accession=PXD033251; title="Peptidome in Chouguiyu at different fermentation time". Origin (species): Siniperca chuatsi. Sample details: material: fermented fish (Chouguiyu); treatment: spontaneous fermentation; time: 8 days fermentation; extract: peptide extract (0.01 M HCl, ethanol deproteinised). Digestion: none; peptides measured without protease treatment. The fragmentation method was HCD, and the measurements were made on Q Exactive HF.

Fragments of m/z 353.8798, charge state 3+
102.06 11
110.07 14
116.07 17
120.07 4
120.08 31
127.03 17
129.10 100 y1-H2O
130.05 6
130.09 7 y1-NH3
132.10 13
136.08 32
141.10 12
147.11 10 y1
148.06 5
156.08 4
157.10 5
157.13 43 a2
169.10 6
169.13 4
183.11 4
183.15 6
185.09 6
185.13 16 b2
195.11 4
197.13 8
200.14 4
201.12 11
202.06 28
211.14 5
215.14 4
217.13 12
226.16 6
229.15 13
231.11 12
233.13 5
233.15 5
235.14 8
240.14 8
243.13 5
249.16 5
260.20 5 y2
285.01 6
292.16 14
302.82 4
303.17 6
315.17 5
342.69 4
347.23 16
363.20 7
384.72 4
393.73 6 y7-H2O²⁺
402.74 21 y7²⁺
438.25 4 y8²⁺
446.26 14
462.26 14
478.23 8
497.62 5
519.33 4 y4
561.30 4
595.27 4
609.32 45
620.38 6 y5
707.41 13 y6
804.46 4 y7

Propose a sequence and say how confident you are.
ALAPSTMKIK (0.99)